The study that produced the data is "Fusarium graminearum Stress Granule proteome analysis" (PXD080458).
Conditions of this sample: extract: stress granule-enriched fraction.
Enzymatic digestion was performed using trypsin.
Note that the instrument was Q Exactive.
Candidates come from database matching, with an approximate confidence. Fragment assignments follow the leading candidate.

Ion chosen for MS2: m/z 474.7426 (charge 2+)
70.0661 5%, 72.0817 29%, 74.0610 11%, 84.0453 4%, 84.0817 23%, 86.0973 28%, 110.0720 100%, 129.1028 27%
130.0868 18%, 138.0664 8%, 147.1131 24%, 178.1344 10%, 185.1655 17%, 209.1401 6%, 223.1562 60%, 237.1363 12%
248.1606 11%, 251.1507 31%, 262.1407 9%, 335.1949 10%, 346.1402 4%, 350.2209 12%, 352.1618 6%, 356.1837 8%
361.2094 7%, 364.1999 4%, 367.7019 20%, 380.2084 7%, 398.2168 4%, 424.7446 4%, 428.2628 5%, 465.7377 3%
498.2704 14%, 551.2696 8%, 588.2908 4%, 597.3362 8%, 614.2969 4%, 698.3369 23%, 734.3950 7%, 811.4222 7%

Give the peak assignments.
y1: 147.1131
y2: 248.1606
y3: 335.1949
y5: 551.2696
y6: 698.3369
y7: 811.4222
b2: 251.1507
b3: 398.2168
b5: 614.2969
y1-18: 129.1028
y1-17: 130.0868
b3-18: 380.2084
a2: 223.1562
p-18^2: 465.7377
imm. T: 74.0610
imm. E-18: 84.0453
imm. K-17: 84.0817
imm. L/I: 86.0973
imm. H: 110.0720

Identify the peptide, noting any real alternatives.
HIFSESTK (confidence 99%)